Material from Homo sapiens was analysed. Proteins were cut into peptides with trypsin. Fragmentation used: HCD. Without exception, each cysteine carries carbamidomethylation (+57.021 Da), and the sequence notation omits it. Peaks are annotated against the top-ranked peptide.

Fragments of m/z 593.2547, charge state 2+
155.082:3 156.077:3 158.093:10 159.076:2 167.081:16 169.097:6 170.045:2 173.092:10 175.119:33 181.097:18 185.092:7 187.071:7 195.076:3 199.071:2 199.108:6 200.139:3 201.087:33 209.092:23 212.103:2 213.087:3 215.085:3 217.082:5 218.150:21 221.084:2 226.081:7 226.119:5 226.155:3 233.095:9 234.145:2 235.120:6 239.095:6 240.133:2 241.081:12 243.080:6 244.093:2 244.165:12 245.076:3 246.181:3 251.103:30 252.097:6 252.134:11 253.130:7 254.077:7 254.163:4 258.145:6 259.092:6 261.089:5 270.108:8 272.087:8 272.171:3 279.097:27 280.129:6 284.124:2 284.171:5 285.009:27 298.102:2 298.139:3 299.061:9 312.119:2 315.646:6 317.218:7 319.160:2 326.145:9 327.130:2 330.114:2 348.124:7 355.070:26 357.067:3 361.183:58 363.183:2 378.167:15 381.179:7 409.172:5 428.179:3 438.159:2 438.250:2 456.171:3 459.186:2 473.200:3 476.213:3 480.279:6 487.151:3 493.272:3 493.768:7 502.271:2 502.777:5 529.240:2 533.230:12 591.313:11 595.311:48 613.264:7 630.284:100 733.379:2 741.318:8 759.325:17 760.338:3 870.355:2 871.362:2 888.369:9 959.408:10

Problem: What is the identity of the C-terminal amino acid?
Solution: R = arginine.

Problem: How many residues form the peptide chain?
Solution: 11 residues in total.

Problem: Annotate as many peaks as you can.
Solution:
mz,ion
630.28,y6
361.18,y3
175.12,y1
209.09,b2-H2O
759.33,y7
533.23,y5
959.41,y9
158.09,y1-NH3
888.37,y8
741.32,y7-H2O
270.11,PGD internal
613.26,y6-NH3
199.11,a2
280.13,b3-H2O
315.65,y6++
409.17,b4-H2O
476.21,y4
456.17,PGDGE internal
298.14,b3
871.36,y8-H2O M+1
459.19,y4-NH3
870.36,y8-H2O
284.12,Q(+0.98)PG internal
327.13,PGDG internal

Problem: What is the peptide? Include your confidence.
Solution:
- EPAEQ(+0.98)PGDGER: confident, 99%